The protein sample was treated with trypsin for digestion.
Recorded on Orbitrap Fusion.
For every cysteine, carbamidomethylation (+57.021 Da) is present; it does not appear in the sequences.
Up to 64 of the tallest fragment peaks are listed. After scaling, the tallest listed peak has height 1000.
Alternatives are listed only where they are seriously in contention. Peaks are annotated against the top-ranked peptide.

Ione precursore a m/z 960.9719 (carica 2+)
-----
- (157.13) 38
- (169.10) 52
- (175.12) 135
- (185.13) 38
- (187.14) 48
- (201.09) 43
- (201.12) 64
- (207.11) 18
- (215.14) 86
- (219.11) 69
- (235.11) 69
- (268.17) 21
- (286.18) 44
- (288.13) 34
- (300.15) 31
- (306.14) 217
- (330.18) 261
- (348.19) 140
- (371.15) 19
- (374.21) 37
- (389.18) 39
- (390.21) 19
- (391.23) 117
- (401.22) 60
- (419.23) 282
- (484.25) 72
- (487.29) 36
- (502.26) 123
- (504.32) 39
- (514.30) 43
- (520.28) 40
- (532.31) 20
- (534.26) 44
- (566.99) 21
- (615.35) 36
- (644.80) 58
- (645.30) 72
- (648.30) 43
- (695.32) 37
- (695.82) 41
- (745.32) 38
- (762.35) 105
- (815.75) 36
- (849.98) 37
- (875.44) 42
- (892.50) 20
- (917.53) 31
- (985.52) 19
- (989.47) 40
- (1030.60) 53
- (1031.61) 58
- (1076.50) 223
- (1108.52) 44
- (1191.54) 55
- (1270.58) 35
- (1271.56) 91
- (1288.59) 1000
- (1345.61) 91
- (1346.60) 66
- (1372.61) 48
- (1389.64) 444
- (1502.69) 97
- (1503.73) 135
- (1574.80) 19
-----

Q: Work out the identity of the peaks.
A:
- y1, 175.12
- y3, 390.21
- y5, 534.26
- y6, 648.30
- y7, 762.35
- y8, 875.44
- y9, 989.47
- y10, 1076.50
- y11, 1191.54
- y12, 1288.59
- y12 2+, 644.80
- y13, 1389.64
- y13 2+, 695.32
- b2, 201.12
- b3, 348.19
- b4, 419.23
- b5, 532.31
- y7-NH3, 745.32
- y12-H2O, 1270.58
- y12-NH3, 1271.56
- y13-NH3, 1372.61
- b3-H2O, 330.18
- b4-H2O, 401.22
- b5-H2O, 514.30
- b6-H2O, 615.35
- a4, 391.23
- a5, 504.32
- internal AI-CO, 157.13
- internal AI, 185.13
- internal IT-CO, 187.14
- internal SF-CO, 207.11
- internal IT, 215.14
- internal FA, 219.11
- internal SF, 235.11
- internal AIT-H2O, 268.17
- internal AIT, 286.18
- internal SFA-H2O, 288.13
- internal SFA, 306.14
- y12 2+ iso1, 645.30
- y13 2+ iso1, 695.82

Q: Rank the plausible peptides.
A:
- LSFAITPDSNINNGSSQR | 99%

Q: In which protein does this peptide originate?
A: Surface lipoprotein assembly modifier C-terminal domain-containing protein (SPO1271, Q5LTY9, Ruegeria pomeroyi), residues 163 to 180.

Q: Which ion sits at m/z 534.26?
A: m/z 534.26 = y5; the last 5 residues (GSSQR), charge 1+.

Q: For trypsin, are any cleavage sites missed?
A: Missed cleavages: none.